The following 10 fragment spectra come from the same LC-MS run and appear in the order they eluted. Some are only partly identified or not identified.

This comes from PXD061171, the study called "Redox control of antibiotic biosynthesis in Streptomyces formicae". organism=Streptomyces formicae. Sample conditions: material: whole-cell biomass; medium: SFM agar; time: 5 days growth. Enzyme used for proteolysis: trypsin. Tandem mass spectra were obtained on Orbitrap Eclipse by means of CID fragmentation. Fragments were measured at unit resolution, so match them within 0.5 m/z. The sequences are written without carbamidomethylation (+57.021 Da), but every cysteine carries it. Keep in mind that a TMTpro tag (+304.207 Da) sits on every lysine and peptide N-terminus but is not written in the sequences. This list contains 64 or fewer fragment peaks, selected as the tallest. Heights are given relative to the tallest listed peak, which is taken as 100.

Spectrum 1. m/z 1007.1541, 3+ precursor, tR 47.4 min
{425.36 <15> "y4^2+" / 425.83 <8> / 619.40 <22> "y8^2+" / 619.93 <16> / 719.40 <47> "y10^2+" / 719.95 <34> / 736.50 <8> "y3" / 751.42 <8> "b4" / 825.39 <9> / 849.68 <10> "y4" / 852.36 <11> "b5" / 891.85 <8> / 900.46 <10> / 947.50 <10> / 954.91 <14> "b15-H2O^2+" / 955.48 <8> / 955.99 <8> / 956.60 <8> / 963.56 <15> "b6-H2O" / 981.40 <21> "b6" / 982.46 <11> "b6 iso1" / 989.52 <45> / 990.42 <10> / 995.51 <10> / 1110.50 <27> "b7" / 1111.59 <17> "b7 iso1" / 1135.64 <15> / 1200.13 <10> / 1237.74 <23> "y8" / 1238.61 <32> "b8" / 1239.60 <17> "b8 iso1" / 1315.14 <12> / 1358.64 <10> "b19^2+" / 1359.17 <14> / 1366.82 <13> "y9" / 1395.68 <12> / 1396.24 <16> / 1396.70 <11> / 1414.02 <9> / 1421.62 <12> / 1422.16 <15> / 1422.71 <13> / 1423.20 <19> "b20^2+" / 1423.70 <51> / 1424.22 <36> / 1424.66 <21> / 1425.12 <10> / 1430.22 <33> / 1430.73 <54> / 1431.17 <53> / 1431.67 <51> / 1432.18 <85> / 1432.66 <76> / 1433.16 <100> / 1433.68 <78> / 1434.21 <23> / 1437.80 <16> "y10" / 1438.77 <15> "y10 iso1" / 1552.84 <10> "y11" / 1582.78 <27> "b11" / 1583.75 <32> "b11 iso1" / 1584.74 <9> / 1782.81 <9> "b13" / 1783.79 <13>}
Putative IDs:
1) STEETEEQTQDAQ[Deamidated]GSEDLKER (prob. 98%)
Cleavages seen: 13 of 20
Order taken from the database: S1-E4, T9-Q10, G14-D17

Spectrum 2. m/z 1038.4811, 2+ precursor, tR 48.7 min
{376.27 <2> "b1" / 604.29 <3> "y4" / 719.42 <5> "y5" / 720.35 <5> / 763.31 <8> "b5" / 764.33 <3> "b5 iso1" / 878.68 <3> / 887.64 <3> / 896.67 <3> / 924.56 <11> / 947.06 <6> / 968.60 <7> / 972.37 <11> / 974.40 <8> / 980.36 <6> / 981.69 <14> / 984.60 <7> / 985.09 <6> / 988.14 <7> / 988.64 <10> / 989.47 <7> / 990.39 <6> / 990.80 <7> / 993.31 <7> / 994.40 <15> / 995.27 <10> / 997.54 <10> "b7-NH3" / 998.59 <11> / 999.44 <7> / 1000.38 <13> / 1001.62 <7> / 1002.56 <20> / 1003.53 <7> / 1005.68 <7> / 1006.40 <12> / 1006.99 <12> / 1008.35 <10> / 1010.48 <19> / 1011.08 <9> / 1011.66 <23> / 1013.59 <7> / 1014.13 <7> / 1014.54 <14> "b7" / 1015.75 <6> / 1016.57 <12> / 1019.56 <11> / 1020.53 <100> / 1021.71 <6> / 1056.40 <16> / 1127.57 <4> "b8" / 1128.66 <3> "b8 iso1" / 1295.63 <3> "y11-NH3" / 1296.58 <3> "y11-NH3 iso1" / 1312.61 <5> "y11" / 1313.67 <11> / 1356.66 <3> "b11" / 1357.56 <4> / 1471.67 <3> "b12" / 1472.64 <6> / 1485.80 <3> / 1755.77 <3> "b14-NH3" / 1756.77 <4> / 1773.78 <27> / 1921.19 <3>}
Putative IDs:
1) ATNGDNHLGGDDWDQR selected as M+1 (prob. 75%)
2) ATNGDN[Deamidated]HLGGDDWDQR (prob. 5%)
3) something else (prob. 20%)
Either deamidation, or the instrument picked a heavier isotope.

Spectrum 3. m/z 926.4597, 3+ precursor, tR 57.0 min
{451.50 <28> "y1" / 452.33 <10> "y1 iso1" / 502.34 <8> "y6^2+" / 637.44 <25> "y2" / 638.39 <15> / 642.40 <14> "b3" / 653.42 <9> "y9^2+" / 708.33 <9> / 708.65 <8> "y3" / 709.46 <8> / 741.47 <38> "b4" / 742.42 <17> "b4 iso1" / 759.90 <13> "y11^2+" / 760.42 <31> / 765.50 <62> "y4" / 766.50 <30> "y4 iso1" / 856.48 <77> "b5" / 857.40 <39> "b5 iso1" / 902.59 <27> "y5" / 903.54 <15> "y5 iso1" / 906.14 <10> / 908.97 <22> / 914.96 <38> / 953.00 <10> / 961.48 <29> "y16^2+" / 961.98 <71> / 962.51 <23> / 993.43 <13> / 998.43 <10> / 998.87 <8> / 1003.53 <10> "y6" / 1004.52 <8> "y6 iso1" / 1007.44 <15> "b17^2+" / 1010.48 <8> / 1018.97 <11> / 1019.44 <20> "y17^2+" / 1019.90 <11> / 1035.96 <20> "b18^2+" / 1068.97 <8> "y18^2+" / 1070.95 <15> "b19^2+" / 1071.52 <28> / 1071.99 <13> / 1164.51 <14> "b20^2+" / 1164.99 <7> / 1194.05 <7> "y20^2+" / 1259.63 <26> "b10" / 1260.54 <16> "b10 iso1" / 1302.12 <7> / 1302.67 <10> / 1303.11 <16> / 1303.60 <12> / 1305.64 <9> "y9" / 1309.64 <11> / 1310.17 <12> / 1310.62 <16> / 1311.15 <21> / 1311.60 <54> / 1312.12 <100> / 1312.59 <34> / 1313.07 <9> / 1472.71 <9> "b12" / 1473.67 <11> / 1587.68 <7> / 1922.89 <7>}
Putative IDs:
1) SSYVN[Deamidated]GSSGDNVNSTTHGAWK (prob. 98%)
Cleavages seen: 12 of 20
Order taken from the database: S2-Y3, G6-D10, N11-V12, N13-T15

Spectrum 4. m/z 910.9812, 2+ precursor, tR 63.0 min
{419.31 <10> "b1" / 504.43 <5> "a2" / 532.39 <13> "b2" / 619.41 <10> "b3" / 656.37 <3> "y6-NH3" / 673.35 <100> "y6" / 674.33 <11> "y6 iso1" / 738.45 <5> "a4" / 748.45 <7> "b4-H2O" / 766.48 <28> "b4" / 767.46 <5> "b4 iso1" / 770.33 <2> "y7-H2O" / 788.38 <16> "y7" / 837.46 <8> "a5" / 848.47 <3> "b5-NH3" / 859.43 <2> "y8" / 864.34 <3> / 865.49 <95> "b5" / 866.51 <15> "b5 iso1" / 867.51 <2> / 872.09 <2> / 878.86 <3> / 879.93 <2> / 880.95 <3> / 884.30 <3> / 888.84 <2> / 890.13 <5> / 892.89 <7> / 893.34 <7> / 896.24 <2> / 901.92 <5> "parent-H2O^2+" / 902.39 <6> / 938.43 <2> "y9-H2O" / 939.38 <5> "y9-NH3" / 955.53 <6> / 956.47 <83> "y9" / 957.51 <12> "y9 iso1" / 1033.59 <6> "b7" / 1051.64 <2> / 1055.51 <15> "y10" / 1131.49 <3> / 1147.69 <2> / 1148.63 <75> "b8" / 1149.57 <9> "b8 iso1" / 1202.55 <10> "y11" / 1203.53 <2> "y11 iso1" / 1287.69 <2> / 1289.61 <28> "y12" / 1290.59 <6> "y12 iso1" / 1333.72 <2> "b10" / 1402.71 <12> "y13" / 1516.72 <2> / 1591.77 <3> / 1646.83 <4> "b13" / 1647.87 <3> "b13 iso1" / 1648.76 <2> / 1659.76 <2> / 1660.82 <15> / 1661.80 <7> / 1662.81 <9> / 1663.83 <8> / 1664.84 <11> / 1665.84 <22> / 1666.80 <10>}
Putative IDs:
1) NISFVPAN[Deamidated]GQQGQR (prob. 99%)
Cleavages seen: 10 of 13
Order taken from the database: G9-Q10, Q11-Q13

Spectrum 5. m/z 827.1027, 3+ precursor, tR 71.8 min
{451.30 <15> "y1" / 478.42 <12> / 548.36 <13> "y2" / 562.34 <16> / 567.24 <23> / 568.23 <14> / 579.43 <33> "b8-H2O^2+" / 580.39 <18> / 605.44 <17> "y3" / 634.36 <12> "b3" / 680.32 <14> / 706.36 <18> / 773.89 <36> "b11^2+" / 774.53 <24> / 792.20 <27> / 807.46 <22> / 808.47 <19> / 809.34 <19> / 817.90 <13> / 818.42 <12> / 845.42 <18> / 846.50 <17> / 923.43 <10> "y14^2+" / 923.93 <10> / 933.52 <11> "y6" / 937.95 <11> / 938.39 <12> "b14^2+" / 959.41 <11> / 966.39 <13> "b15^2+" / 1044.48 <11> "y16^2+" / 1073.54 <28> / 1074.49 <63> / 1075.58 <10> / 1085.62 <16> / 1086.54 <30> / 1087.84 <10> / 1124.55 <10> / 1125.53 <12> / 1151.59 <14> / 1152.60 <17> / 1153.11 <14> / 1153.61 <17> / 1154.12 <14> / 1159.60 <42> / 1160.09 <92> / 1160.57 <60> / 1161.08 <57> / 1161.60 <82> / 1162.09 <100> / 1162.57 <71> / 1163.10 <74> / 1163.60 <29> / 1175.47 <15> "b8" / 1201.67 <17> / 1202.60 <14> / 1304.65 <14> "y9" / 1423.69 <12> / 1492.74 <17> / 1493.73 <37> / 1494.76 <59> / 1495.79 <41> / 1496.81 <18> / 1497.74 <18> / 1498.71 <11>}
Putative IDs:
1) SLEENQAVSFDVTQGPK with a sodium ion in place of a proton (+21.982 Da) (unlocalised) (prob. 40%)
2) something else (prob. 60%)

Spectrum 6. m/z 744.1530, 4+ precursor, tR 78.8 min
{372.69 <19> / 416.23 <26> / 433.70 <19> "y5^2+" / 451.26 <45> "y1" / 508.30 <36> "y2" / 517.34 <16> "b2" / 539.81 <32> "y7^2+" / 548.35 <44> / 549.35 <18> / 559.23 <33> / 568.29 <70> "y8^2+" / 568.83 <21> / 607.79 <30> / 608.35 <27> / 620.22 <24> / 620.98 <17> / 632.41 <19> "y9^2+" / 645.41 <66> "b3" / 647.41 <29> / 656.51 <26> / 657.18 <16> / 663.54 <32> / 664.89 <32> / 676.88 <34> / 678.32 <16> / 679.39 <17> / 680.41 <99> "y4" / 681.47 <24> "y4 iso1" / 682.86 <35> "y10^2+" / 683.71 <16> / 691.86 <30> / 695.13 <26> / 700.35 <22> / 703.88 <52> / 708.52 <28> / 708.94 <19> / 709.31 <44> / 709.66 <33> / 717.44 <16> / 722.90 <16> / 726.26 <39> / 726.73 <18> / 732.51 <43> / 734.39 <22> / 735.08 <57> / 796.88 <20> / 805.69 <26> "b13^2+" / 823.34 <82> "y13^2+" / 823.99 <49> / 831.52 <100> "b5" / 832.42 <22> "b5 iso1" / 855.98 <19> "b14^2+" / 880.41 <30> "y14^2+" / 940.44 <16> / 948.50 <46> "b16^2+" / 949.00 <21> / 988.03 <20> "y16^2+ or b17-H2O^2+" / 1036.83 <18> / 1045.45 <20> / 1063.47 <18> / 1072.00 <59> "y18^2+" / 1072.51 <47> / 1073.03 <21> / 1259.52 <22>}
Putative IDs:
1) LVQVSPANTNPALTQGPDWN[Deamidated]GGK (prob. 90%)
Cleavages seen: 13 of 22
Order taken from the database: L1-V2, V4-S5, P6-T9, P11-L13, P17-D18, N20-G21

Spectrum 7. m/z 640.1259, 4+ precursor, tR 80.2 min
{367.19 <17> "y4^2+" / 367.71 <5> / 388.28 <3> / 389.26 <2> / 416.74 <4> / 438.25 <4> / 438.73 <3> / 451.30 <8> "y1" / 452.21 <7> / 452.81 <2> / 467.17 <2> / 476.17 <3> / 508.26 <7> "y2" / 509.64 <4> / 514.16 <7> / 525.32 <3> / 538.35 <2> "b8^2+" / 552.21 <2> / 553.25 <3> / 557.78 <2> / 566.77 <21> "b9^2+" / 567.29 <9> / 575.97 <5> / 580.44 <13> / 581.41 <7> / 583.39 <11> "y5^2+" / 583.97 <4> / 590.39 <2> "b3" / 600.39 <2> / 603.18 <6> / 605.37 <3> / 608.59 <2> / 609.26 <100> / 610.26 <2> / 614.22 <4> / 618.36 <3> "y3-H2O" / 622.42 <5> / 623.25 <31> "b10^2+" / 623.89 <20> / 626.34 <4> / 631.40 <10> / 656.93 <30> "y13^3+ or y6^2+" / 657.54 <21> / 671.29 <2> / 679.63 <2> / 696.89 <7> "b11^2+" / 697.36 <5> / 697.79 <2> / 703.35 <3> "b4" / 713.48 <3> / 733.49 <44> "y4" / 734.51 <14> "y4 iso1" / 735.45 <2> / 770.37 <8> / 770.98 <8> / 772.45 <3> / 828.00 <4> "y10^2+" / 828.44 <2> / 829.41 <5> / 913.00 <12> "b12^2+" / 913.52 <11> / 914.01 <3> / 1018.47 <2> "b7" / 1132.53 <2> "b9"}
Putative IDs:
1) GDLLEAN[Deamidated]GGIFKPQGK (prob. 98%)
Cleavages seen: 11 of 15
Order taken from the database: G1-L3, E5-A6, P13-Q14

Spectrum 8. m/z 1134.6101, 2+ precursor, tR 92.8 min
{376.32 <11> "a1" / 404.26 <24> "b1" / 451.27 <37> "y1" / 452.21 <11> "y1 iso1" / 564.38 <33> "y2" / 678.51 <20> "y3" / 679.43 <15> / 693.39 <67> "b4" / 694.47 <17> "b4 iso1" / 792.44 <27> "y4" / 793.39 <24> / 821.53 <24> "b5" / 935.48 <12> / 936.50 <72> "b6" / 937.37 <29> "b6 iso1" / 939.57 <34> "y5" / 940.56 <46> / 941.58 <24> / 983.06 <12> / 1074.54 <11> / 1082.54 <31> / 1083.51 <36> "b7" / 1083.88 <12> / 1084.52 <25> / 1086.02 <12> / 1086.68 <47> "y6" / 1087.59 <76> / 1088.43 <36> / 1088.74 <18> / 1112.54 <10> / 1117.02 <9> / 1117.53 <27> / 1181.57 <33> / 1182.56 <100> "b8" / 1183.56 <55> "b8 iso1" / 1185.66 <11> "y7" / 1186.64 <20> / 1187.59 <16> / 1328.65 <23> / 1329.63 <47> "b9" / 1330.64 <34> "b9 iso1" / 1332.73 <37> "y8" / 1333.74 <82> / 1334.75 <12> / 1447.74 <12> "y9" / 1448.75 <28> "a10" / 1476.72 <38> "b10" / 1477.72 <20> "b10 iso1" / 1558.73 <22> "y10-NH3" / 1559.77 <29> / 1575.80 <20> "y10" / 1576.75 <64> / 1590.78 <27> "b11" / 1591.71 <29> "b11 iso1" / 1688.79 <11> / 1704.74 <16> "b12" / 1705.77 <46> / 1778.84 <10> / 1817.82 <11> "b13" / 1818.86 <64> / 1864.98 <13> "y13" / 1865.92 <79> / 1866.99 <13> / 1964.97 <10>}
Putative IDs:
1) VSSDQN[Deamidated]FVFFNNLK (prob. 95%)
Cleavages seen: 11 of 13
Order taken from the database: S2-D4

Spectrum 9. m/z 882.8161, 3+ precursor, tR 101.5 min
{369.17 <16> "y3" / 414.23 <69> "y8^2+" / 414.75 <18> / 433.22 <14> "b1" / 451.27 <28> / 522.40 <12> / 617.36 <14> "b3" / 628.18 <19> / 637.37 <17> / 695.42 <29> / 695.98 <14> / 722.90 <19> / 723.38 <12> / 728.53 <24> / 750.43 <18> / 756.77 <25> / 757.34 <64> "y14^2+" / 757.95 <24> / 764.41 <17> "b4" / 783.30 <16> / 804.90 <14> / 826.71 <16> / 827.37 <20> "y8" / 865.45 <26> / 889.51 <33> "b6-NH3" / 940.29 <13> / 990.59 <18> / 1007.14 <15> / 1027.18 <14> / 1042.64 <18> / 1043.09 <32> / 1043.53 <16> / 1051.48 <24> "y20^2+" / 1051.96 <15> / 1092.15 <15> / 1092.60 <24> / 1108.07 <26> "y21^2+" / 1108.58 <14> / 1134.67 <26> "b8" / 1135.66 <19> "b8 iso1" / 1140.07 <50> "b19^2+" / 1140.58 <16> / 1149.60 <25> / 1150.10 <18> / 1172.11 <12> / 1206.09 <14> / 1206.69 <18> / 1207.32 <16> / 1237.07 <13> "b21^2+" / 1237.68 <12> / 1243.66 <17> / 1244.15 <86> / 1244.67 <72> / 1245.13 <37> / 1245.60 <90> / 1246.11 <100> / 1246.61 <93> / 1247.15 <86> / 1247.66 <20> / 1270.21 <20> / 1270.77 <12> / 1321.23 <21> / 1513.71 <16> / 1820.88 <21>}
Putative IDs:
1) QIAFAALN[Deamidated]SLWLADTSGGRPPR (prob. 70%)
2) something else (prob. 30%)

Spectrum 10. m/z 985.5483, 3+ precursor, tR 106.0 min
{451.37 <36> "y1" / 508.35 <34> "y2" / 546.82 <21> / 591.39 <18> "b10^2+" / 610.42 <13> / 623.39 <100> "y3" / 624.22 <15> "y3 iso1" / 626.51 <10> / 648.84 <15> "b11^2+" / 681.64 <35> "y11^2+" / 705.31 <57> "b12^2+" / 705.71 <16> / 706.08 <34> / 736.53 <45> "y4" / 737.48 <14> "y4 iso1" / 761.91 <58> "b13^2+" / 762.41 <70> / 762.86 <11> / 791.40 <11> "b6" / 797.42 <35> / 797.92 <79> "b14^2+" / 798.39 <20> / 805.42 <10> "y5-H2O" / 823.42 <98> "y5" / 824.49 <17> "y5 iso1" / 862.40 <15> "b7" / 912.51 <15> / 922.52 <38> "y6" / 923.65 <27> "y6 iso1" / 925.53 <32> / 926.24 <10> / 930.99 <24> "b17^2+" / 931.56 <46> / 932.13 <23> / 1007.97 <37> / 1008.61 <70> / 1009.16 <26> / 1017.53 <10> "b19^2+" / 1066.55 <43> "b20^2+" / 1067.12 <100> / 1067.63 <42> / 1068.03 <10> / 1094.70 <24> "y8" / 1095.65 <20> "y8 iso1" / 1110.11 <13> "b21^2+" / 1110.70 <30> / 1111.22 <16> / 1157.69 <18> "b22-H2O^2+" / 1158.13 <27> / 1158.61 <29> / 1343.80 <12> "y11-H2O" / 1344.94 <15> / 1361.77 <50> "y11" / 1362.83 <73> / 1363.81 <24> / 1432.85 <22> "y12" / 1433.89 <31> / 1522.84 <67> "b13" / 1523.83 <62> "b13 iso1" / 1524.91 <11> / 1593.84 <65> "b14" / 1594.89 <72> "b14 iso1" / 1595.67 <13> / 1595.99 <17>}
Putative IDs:
1) SAEAGAATFADLIAPAVTAVSLN[Deamidated]GK (prob. 98%)
Cleavages seen: 14 of 24
Order taken from the database: S1-A6, T8-A10, P15-V17, T18-A19